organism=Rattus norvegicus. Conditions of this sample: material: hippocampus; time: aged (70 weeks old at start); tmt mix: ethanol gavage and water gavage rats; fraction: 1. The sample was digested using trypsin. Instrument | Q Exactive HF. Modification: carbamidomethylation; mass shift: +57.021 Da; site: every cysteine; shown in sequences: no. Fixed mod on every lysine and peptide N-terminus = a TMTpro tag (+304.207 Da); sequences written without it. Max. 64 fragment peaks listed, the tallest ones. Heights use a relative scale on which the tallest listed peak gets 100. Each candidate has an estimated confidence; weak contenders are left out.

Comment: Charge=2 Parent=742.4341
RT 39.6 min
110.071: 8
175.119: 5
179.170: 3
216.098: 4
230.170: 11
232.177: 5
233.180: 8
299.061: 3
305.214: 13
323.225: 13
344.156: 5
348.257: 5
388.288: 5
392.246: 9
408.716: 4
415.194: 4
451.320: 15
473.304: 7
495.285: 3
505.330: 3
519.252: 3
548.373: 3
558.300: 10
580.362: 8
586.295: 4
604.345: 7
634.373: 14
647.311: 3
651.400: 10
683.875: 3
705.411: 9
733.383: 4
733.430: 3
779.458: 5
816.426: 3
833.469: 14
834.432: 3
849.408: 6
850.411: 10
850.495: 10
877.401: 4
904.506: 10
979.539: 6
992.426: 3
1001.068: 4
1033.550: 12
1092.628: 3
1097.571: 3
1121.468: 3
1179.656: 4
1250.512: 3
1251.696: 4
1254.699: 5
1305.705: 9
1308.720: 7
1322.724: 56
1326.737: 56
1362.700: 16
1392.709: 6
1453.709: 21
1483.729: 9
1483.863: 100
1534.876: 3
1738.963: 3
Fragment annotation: 451.320 is y1+ +K, 580.362 is y2+ +E, 651.400 is y3+ +A, 779.458 is y4+ +Q, 850.495 is y5+ +A, 979.539 is y6+ +E, 1092.628 is y7+ +L, 392.246 is b1+ +S, 505.330 is b2+ +L, 634.373 is b3+ +E, 705.411 is b4+ +A, 833.469 is b5+ +Q, 904.506 is b6+ +A, 1033.550 is b7+ +E, 733.430 is precursor-H2O++, 1483.863 is precursor+, 305.214 is intact tag
Call: SLEAQAEK, confident
Calculated monoisotopic mass: 1482.8539 Da | Error: -0.2 ppm | Explained intensity: 40% | Cleavages seen: 7 of 7 | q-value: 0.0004 | Residues whose order the peaks leave open: none